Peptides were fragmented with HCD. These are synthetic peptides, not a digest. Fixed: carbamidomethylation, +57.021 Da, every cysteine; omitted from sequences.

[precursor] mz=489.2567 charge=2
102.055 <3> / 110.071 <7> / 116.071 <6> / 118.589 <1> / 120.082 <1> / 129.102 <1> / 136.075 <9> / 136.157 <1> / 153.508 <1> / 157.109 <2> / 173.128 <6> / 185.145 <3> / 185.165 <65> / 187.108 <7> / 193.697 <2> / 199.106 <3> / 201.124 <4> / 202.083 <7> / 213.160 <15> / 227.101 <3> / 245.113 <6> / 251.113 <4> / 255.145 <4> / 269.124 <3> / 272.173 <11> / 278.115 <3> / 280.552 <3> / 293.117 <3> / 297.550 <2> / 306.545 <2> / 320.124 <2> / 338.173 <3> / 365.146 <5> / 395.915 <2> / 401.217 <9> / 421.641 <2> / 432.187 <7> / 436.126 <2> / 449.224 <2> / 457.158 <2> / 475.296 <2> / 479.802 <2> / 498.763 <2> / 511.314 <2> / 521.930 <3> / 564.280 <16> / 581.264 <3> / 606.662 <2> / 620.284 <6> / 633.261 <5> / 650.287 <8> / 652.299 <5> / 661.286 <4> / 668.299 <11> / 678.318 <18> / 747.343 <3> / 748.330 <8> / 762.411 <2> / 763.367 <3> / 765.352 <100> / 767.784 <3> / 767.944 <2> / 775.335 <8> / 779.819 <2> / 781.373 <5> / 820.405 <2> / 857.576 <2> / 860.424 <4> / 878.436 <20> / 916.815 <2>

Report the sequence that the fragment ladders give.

The precursor has m/z 489.2567 and charge 2+, which gives a neutral mass of 976.499 Da.

y ions, from the C-terminus, starting at water plus a proton (19.018):
y1 116.071: +97.053 = P
y2 272.173: +156.102 = R
y3 401.217: +129.044 = E
y4 564.280: +163.063 = Y
y5 678.318: +114.038 = N
y6 765.352: +87.034 = S
y7 878.436: +113.084 = L/I
What remains between the final y ion and the whole peptide (MH+)? 99.07 = V

So the match is VLSNYERP, and its mass works out to 976.498 Da. Caveat: nothing in these steps tells L from I.

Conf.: firm, 99%
Peaks accounted for:
765.352  y6
185.165  a2
878.436  y7
678.318  y5
564.280  y4
213.160  b2
272.173  y2
136.075  Imm-Y
401.217  y3
748.330  y6-17
202.083  internal SN
173.128  internal LS-28
116.071  y1
365.146  internal SNY
661.286  y5-17
201.124  internal LS
860.424  y7-18
255.145  y2-17
747.343  y6-18
278.115  internal NY
102.055  Imm-E